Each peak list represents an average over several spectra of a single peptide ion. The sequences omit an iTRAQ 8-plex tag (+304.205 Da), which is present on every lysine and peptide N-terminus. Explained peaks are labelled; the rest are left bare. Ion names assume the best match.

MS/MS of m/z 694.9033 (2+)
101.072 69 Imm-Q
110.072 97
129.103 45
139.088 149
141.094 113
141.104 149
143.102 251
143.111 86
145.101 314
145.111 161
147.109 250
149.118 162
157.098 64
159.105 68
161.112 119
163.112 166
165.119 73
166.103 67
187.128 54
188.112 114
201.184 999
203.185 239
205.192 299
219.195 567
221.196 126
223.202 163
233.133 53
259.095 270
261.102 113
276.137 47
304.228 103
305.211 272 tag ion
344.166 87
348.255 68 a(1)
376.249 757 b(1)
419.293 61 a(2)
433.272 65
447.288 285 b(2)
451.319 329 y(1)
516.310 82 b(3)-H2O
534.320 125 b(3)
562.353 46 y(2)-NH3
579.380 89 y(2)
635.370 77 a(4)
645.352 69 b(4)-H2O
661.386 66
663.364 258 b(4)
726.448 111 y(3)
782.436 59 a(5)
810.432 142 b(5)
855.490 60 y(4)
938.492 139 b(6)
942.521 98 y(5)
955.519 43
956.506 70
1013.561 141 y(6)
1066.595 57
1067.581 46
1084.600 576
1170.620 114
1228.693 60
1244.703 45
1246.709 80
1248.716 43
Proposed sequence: AASEFQK (0.99)
Modified residues: only the fixed ones
Backbone bonds with an ion: 6 of 6
Taxon: Escherichia coli
Order not shown by the fragments: none

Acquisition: The sample under study is from Escherichia coli. Note that fragmentation was by HCD.